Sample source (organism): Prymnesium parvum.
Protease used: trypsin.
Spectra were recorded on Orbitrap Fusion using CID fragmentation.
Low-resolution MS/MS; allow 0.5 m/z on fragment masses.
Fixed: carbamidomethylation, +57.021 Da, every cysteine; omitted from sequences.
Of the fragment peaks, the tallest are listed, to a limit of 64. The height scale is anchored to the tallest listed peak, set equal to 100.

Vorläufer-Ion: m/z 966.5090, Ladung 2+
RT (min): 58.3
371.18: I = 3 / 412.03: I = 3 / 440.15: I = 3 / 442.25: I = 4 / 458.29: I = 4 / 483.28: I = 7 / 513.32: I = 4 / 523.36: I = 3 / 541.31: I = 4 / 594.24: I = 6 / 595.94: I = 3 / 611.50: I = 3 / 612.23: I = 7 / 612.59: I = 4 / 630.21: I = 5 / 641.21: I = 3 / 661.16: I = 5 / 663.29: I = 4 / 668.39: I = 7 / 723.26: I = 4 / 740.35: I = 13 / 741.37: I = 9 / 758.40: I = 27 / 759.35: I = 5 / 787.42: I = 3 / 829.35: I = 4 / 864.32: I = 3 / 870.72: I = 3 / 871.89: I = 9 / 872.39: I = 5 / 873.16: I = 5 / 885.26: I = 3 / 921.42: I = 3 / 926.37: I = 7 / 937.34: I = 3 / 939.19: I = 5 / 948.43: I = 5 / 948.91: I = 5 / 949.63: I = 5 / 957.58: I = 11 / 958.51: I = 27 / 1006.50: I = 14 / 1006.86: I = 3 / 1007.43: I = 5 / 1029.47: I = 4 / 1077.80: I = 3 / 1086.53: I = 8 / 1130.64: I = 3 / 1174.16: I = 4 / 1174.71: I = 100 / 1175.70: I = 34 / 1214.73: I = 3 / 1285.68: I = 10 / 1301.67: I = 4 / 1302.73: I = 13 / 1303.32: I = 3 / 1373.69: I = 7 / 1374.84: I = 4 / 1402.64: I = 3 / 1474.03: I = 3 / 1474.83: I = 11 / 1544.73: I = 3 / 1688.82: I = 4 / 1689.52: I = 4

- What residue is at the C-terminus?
  Lysine, written K.

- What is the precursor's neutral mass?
  Subtract 1.00728 from the m/z and multiply the result by 2: 1931.003 Da.

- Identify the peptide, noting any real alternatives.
  ESAAVTAQPAPGAINAPAAPK
Probability: 98%

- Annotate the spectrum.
  y5 483.28
y7 668.39
y13 1174.71
y14 1302.73
y15 1373.69
y16 1474.83
y17²⁺ 787.42
b5 458.29
b7 630.21
b8 758.40
b10 926.37
b19 1688.82
y14-NH3 1285.68
b5-H2O 440.15
b6-H2O 541.31
b7-H2O 612.23
b8-H2O 740.35
y11 or b11-NH3 1006.50
precursor-H2O²⁺ 957.58
b8 isotope 759.35
y13 isotope 1175.70
y15 isotope 1374.84

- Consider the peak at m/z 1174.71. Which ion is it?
  The peak at m/z 1174.71 is the ion y13, which here means the last 13 residues (PAPGAINAPAAPK), charge 1+.

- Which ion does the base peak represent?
  m/z 1174.71 is labelled y13, which refers to the last 13 residues (PAPGAINAPAAPK), charge 1+.